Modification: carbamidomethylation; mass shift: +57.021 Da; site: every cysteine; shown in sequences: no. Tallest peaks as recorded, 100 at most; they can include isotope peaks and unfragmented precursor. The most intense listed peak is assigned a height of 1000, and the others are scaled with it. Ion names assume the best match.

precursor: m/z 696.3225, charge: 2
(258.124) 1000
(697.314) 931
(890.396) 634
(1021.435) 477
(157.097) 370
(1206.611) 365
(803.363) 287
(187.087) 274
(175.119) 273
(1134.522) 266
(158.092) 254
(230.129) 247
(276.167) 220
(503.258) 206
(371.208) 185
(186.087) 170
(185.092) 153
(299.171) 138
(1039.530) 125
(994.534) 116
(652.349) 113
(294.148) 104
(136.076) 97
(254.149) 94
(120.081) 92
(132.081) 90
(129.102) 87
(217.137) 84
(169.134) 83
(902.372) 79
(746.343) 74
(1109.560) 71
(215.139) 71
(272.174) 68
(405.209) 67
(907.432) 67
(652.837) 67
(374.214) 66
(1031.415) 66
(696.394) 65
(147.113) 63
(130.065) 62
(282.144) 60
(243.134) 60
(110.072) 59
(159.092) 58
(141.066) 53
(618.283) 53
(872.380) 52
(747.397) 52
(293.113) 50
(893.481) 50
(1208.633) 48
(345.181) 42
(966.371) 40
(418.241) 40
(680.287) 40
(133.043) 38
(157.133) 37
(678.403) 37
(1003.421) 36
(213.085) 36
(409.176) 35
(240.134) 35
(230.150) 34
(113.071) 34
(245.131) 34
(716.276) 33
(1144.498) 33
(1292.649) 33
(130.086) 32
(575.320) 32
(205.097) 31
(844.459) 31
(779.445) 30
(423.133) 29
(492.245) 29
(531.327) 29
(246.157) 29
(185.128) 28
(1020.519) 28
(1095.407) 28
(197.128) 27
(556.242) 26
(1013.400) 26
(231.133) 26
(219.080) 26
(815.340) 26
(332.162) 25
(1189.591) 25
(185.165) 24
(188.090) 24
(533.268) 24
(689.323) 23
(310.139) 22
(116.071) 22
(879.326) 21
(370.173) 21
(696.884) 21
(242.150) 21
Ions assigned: 158.092 y1-NH3+, 159.092 imm W, 175.119 y1+, 186.087 internal-GGA, 217.137 internal-LM-CO, 219.080 internal-MS, 230.129 a2+, 231.133 a2+ iso1, 245.131 internal-LM, 246.157 y2+, 258.124 b2+, 332.162 internal-LMS, 371.208 b3+, 374.214 y3+, 503.258 y4+, 618.283 y5+, 689.323 y6+, 746.343 y7+, 803.363 y8+, 872.380 y9-H2O+, 890.396 y9+, 1003.421 y10-H2O+, 1021.435 y10+, 1134.522 y11+
Possible identities:
* AWLMSGGADEQAR, 0.99
PTMs: none; Precursor error: +0.4 ppm; Share of listed intensity explained: 44%; Backbone bonds with an ion: 11 of 12

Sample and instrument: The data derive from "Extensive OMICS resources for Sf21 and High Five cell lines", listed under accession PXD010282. Organisms in this study: Spodoptera frugiperda and Trichoplusia ni. Sample details: strain: Sf21; material: cells; extract: tryptic peptides, high pH reversed-phase prefractionated; method: MaxQuant Andromeda peak list, HCD FTMS. Proteolysis: trypsin. Charge deconvolution was applied to those fragments whose charge was readable.